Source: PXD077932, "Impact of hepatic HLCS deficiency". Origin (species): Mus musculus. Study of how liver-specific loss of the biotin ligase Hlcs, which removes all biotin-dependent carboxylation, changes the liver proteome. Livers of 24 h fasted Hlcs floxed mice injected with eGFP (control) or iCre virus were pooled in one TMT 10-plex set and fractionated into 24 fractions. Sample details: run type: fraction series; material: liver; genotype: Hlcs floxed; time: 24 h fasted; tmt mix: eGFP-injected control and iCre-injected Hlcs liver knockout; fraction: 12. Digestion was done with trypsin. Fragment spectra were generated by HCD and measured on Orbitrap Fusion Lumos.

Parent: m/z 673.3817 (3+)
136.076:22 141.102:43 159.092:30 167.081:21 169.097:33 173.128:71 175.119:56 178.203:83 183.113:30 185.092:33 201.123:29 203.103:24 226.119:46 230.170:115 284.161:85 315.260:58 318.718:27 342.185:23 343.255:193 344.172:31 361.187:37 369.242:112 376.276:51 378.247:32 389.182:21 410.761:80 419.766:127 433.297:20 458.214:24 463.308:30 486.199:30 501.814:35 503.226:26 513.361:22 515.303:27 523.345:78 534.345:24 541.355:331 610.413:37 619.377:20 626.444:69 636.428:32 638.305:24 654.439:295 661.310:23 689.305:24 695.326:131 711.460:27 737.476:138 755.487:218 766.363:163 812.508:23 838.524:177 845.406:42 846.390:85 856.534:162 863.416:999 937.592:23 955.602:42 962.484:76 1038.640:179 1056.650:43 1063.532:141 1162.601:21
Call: (tmt)-LPTITTVTVPAGYNWR
Match confidence: confident, 99%
Modified residues: a TMT 6/10/11-plex tag on the N-terminus | Elemental formula: C91[13C]4H149N22[15N]O25 | Precursor error: +1.6 ppm | Explained intensity: 81% | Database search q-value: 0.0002 | Source protein: Alanine--glyoxylate aminotransferase (Agxt, O35423) | Protein positions: 340-355 | Taxon: Mus musculus | Measured neutral mass: 2017.123 Da | Residues whose order the peaks leave open: P2-T3, Y13-W15
Annotation:
y1+ 175.119
y4+ 638.305
y5+ 695.326
y6+ 766.363
y7+ 863.416
y8+ 962.484
y9+ 1063.532
y10+ 1162.601
b1+ 343.255
b3+ 541.355
b4+ 654.439
b5+ 755.487
b6+ 856.534
b7+ 955.602
b8+ 1056.650
y2-NH3+ 344.172
y3-NH3+ 458.214
y7-NH3+ 846.390
b3-H2O+ 523.345
b4-H2O+ 636.428
b5-H2O+ 737.476
b6-H2O+ 838.524
b7-H2O+ 937.592
b8-H2O+ 1038.640
a1+ 315.260
a3+ 513.361
a4+ 626.444
internal PA-CO 141.102
internal PA 169.097
internal TV-CO 173.128
internal TV-H2O 183.113
internal TT-H2O 185.092
internal TV 201.123
internal TT 203.103
internal PAG 226.119
internal PAGY 389.182
internal PAGYN 503.226
internal PAGYNW 689.305
immonium Y 136.076
immonium W 159.092
tag ion 230.170